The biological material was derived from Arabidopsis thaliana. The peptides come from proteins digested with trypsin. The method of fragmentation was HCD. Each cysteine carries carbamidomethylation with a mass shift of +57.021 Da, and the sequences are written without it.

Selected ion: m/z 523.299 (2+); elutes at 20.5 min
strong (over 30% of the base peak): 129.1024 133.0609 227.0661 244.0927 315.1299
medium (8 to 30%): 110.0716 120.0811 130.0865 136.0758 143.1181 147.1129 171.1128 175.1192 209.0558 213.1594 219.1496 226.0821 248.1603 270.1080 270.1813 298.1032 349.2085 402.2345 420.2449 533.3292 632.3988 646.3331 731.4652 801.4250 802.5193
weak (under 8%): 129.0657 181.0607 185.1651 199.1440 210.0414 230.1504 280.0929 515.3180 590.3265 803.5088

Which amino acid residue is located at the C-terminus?
Lysine (K).

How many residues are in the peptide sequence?
Peptide length = 10 residues.

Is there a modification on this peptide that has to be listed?
No reportable modification.

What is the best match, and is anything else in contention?
DQAVVLATTK, 99%

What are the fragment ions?
mz,ion
147.1129,y1
248.1603,y2
349.2085,y3
420.2449,y4
533.3292,y5
632.3988,y6
731.4652,y7
244.0927,b2
315.1299,b3
129.1024,y1-H2O
130.0865,y1-NH3
230.1504,y2-H2O
402.2345,y4-H2O
515.3180,y5-H2O
226.0821,b2-H2O
227.0661,b2-NH3
298.1032,b3-NH3
143.1181,int. AV-CO
171.1128,int. AV
185.1651,int. VL-CO
199.1440,int. VV
213.1594,int. VL
270.1813,int. AVV

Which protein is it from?
Large ribosomal subunit protein eL28z (RPL28A, O82204), residues 65 to 74.

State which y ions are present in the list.
y1, y2, y3, y4, y5, y6 and y7.

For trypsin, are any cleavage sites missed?
Zero.